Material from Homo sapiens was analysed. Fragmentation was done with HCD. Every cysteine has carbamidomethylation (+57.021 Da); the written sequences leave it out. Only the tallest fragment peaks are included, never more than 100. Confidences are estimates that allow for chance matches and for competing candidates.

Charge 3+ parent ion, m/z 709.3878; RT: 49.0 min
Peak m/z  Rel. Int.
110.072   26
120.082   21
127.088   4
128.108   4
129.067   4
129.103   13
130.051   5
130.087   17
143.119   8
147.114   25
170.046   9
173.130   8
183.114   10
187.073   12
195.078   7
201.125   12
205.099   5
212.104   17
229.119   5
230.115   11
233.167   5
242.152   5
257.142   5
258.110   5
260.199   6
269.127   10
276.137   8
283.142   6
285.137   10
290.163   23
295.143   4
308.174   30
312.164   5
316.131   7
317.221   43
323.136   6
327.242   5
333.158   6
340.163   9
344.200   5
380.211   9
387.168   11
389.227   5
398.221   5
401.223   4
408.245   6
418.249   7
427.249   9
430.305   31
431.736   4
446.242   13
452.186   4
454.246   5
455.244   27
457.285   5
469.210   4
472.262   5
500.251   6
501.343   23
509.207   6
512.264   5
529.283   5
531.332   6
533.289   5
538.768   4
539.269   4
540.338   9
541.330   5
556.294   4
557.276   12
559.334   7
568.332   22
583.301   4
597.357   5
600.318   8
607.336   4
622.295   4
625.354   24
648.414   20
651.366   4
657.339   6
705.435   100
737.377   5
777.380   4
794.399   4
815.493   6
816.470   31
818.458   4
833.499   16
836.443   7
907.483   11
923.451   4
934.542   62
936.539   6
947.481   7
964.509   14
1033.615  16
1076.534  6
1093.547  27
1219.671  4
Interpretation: GLHFLGPNAGEVTQGFALGIK (secure, 99%)
PTMs: none | Precursor mass error: +4.5 ppm | Intensity explained: 76% | Bond coverage: 17 of 20 | From protein: Thioredoxin reductase 2, mitochondrial (TXNRD2, Q9NNW7) | Protein positions: 462-482 | Order not fixed by the main ion series: G1-H3, P7-N8
Peak annotations: immonium H (110.072); immonium F (120.082); int. AG (129.067); y1-H2O (129.103); y1-NH3 (130.087); a2 (143.119); y1 (147.114); int. VT-CO (173.130); int. VT-H2O (183.114); int. GE (187.073); int. VT (201.125); int. GF (205.099); int. PN (212.104); int. EV (229.119); int. TQ (230.115); int. ALG (242.152); int. HF-CO (257.142); int. AGE (258.110); y2 (260.199); int. GPN (269.127); int. GFA (276.137); int. PNA (283.142); int. HF (285.137); b3-H2O (290.163); b3 (308.174); y3 (317.221); int. QGF (333.158); int. GPNA (340.163); int. LHF (398.221); a4 (427.249); y4 (430.305); b9^2+ (454.246); b4 (455.244); int. PNAGE (469.210); y5 (501.343); b11-NH3^2+ (538.768); b11-NH3^2+ isotope (539.269); b5 (568.332); a6 (597.357); b6-H2O (607.336); b6 (625.354); y6 (648.414); y7 (705.435); y8-NH3 (816.470); y8 (833.499); b8 (836.443); b9 (907.483); y9 (934.542); b10-NH3 (947.481); b10 (964.509); y10 (1033.615); b11-NH3 (1076.534); b11 (1093.547); y12 (1219.671)